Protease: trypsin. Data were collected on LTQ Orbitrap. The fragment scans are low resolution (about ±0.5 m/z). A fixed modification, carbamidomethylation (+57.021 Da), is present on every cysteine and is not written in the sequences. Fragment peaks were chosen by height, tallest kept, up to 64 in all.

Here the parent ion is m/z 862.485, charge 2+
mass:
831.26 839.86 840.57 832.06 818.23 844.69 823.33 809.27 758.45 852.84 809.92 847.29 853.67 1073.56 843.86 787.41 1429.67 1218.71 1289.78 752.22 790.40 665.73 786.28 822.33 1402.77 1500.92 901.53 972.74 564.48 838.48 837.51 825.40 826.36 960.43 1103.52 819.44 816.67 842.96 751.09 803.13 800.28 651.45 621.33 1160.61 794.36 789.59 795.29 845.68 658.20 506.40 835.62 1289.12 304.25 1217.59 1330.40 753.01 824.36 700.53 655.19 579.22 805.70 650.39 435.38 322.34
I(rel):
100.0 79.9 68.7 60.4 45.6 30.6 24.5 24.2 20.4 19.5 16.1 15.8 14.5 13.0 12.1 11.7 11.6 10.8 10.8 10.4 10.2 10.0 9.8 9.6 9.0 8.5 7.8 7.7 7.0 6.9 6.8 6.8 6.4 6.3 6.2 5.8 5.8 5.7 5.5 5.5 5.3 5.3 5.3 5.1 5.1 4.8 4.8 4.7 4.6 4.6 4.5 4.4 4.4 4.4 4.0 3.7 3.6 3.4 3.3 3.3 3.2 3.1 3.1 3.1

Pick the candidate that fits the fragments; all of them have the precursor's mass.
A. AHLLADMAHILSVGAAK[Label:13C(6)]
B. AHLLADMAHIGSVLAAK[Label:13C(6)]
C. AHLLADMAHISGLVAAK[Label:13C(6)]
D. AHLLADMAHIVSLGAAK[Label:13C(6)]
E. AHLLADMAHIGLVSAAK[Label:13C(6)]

The answer is C. b and y ions matched in the spectrum: 20 for A, 21 for B, 25 for C, 20 for D and 20 for E.

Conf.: 99%
Assigned peaks: 818.23 [y16-H2O^2], 823.33 [b8], 758.45 [y15^2], 1073.56 [b10], 1429.67 [b14], 1218.71 [y12], 1289.78 [y13], 752.22 [b7], 1402.77 [y14], 1500.92 [b15], 901.53 [y9], 972.74 [y10], 564.48 [y6], 960.43 [b9], 1103.52 [y11], 651.45 [y7], 621.33 [b6], 1160.61 [b11], 506.40 [b5], 304.25 [b3-H2O], 1217.59 [b12], 824.36 [b8 13C], 435.38 [b4], 322.34 [b3]